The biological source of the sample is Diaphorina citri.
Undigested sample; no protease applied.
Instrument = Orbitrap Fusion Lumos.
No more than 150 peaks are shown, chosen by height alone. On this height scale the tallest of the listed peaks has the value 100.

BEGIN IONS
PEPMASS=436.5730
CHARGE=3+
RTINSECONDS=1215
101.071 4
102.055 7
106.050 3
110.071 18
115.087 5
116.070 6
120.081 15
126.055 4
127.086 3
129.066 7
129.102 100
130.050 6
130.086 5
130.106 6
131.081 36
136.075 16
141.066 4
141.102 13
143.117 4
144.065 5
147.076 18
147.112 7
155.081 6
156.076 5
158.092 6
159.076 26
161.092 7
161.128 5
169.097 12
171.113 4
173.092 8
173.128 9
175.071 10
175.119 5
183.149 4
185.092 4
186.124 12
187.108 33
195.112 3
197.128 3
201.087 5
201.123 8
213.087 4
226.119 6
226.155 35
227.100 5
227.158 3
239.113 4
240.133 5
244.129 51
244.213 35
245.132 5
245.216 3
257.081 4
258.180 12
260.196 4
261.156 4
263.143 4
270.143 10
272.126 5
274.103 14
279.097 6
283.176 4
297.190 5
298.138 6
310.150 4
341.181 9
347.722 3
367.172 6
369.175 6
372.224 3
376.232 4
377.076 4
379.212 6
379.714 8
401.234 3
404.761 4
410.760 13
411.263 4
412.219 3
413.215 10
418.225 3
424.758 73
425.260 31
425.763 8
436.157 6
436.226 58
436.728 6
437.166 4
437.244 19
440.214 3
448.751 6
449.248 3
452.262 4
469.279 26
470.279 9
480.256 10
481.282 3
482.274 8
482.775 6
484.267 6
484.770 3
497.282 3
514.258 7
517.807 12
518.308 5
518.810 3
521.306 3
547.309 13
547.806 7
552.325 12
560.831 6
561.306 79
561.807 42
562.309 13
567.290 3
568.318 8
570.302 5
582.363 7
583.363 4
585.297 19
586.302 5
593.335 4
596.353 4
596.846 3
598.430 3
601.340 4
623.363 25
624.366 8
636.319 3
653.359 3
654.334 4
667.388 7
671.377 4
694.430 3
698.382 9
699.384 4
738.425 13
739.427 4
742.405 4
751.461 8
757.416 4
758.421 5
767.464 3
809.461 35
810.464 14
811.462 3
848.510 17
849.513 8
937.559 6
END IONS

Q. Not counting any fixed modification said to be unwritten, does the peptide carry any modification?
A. Nope.

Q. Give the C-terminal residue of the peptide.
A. Alanine, A.

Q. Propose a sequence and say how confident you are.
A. SADPKAAVRAPGPA - 99%

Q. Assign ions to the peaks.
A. 131.081 = a2; 141.066 = b2-H2O; 159.076 = b2; 169.097 = y2-H2O; 187.108 = y2; 226.119 = y3-H2O; 244.129 = y3; 245.132 = y3 iso1; 274.103 = b3; 297.190 = PKA internal; 341.181 = y4; 412.219 = y5; 448.751 = b9²⁺; 449.248 = b9²⁺ iso1; 469.279 = y10²⁺; 484.267 = b10²⁺; 484.770 = b10²⁺ iso1; 517.807 = y11²⁺; 518.308 = y11²⁺ iso1; 518.810 = y11²⁺ iso2; 561.306 = b12²⁺; 561.807 = b12²⁺ iso1; 562.309 = b12²⁺ iso2; 568.318 = y6; 667.388 = y7; 738.425 = y8; 739.427 = y8 iso1; 809.461 = y9; 810.464 = y9 iso1; 811.462 = y9 iso2; 937.559 = y10

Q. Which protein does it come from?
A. Chemosensory protein 7 (CSP7, A0A7T3UZC3), residues 173 to 186; it is shared, with other genes numbering 1.

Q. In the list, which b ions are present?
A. b2, b3, b9, b10 and b12.

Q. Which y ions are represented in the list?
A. y2, y3, y4, y5, y6, y7, y8, y9, y10 and y11.

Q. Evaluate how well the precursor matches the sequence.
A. m/z (calc) = 436.5737; error = -1.7 ppm.